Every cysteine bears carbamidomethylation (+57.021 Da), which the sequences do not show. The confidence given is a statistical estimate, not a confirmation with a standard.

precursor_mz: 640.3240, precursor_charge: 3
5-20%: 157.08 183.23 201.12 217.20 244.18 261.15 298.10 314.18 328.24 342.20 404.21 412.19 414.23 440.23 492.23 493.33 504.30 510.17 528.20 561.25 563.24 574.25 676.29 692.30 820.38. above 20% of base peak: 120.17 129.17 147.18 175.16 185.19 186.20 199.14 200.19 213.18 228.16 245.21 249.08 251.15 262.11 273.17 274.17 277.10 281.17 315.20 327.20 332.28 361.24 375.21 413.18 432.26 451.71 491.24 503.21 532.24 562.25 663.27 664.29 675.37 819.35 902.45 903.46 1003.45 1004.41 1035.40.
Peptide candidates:
1. IAWPLTGDTQFQADDLK, probability 0.90
Modified residues: none
Calculated monoisotopic mass: 1917.9472 Da
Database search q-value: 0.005
Neutral mass: 1917.950 Da
Fragment ions: y1 = 147.18, y3 = 375.21, y5 = 561.25, y5 2+ = 281.17, b2 = 185.19, y1-H2O = 129.17, a2 = 157.08, a4 = 440.23, Imm-F = 120.17

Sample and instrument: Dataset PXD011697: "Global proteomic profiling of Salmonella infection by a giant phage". The sample derives from Salmonella phage SPN3US. Recorded for this sample: material: cells; medium: M9CA medium with glucose. Peptides were generated by digestion with trypsin. What were the spectra measured on? Orbitrap Fusion Lumos. Low-resolution MS/MS; allow 0.5 m/z on fragment masses.